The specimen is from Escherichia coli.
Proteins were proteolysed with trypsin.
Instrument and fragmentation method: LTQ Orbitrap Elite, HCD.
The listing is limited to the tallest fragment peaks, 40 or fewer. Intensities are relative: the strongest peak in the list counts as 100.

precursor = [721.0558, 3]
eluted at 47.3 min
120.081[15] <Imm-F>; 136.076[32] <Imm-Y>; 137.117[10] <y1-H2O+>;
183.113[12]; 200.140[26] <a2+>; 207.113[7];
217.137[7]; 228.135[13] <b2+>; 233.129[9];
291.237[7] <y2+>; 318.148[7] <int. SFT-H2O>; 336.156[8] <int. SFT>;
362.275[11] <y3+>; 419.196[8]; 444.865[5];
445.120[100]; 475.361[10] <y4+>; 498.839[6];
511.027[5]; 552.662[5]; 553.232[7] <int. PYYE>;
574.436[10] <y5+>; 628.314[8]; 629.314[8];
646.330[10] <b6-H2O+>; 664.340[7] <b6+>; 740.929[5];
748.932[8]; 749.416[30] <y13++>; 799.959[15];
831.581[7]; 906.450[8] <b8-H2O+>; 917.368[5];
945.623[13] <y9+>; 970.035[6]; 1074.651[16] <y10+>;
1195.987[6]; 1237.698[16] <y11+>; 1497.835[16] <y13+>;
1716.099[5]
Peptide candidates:
#1 QVSFTTPYYENSAVVIAK[Label:13C(6)15N(2)]K[Label:13C(6)15N(2)]: 99%
PTMs: a heavy SILAC label on K18 and a heavy SILAC label on K19
Theoretical neutral mass: 2160.1438 Da
Error: +0.8 ppm
Cleavages seen: 9 of 18
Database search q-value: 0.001
Species: Escherichia coli
Observed mass: 2160.146 Da